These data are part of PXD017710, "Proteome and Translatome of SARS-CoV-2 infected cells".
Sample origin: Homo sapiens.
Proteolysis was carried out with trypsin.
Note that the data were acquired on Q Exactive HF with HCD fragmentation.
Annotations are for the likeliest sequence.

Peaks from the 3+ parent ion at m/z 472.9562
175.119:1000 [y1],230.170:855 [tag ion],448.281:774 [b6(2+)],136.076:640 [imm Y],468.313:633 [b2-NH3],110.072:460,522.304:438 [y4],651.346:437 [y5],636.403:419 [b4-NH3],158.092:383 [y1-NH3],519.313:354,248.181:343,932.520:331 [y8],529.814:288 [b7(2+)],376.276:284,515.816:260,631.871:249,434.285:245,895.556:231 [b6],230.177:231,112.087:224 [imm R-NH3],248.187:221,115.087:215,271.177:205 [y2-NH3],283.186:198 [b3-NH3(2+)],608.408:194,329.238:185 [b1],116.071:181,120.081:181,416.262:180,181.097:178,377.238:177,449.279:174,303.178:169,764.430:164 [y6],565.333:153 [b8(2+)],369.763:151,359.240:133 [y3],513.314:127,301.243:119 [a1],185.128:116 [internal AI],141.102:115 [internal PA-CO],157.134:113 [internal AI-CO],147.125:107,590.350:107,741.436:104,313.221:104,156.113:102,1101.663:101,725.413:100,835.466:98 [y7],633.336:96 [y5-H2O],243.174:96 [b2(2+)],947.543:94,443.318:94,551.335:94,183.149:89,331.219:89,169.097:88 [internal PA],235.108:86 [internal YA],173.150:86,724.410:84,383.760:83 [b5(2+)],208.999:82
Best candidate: (tmt)-VRPAIEYALR
Match probability: 99%
Modifications: a TMT 6/10/11-plex tag on the N-terminus
Theoretical neutral mass: 1415.8452 Da
Mass error: +1.1 ppm
Protein: Atrial natriuretic peptide receptor 3 (NPR3, P17342)
Residues: 72-81
Neutral mass: 1415.847 Da
Stretches of unproven order: none